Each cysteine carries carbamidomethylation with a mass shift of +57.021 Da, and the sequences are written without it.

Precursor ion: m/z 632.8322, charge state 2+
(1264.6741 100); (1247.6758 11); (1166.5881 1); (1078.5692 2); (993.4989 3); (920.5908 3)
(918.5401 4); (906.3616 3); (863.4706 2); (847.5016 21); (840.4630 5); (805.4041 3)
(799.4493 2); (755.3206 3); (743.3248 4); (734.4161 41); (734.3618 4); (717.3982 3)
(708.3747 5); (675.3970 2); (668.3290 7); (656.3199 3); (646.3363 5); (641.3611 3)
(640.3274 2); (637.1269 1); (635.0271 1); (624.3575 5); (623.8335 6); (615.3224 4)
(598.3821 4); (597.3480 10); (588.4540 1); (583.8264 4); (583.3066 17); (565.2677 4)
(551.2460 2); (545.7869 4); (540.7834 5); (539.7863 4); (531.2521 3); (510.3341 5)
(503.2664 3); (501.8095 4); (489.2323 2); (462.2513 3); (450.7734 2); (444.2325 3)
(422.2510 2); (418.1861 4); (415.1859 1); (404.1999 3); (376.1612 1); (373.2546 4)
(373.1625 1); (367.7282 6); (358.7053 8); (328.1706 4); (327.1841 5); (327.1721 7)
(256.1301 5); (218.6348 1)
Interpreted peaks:
m/z 358.7053: y6-H2O^2
m/z 373.2546: y3
m/z 418.1861: b4
m/z 450.7734: y8-H2O^2
m/z 539.7863: y9^2
m/z 545.7869: b10^2
m/z 583.3066: y10^2
m/z 597.3480: y5
m/z 623.8335: prec-H2O^2
m/z 668.3290: b6
m/z 717.3982: y6-NH3
m/z 734.4161: y6
m/z 847.5016: y7
m/z 918.5401: y8
m/z 1078.5692: y9
m/z 1264.6741: prec
Match: VSCAIHSHVVR
Estimated confidence: 99%
Calculated mass: 1263.6506 Da | Matched intensity: 61% | Bonds covered: 8 of 10 | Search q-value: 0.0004 | Precursor neutral mass: 1263.650 Da | Order not fixed by the main ion series: S7-H8

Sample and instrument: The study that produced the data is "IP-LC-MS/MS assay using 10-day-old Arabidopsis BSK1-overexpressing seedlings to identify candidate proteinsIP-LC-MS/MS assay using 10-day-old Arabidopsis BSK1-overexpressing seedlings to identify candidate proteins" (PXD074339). Sample source (organism): Arabidopsis thaliana. Seedling proteins extracted in sucrose/Tris buffer, anti-GFP magnetic bead immunoprecipitation, DTT reduction, iodoacetamide alkylation, trypsin digestion; Easy-nLC 1200 coupled to timsTOF Pro LC-MS/MS. Conditions of this sample: material: seedlings; time: 10 days; extract: anti-GFP immunoprecipitation. The enzyme used for digestion was trypsin. MS instrument: timsTOF Pro | fragmentation: CID.